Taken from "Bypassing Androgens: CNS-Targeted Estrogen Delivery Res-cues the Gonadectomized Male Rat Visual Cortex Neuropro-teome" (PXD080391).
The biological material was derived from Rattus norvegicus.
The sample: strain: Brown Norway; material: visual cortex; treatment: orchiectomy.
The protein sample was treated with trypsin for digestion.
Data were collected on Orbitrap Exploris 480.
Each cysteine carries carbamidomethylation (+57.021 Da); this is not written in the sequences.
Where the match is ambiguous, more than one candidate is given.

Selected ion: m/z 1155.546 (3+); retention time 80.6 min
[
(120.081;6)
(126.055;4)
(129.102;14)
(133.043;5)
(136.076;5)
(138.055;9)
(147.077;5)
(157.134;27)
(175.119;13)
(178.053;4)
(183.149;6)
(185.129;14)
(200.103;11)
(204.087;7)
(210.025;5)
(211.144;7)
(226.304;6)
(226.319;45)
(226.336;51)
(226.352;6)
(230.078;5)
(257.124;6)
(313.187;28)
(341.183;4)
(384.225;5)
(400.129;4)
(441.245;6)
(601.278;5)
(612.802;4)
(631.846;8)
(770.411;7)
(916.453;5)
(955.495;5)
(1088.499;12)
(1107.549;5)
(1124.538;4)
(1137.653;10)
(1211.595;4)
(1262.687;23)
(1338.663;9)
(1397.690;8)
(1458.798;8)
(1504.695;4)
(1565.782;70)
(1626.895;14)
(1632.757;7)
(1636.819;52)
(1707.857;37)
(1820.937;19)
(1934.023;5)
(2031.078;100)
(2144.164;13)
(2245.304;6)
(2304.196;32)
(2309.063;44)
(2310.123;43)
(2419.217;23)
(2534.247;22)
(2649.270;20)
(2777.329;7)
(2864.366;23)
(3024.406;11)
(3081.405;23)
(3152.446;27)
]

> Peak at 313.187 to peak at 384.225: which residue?
Between the peaks lies a gap of 71.038, matching alanine (A), for which the residue mass is 71.037.

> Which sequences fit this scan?
AIQAGCSQDDDCLPLLAAPASVSGRPGSSFNFR
Assignment confidence: very strong, 99%
Competing matches: none

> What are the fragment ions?
2031.078 (y20); 1565.782 (y15); 1636.819 (y16); 1707.857 (y17); 2304.196 (y22); 313.187 (b3); 3152.446 (y30); 157.134 (a2); 2419.217 (y23); 3081.405 (y29); 2864.366 (y27); 2534.247 (y24); 2649.270 (y25); 1820.937 (y18); 185.129 (b2); 2144.164 (y21); 175.119 (y1); 200.103 (QA internal); 3024.406 (y28); 1397.690 (y13); 211.144 (LP internal); 2777.329 (y26); 441.245 (b5); 183.149 (LP-CO internal); 120.081 (Imm-F); 257.124 (QAG internal); 384.225 (b4); 1934.023 (y19); 133.043 (Imm-C(cam)); 601.278 (b6); 1211.595 (y11)

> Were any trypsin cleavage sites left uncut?
Missed sites: 0.

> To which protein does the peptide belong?
Disks large-associated protein 3 (Dlgap3, P97838), residues 504 to 536.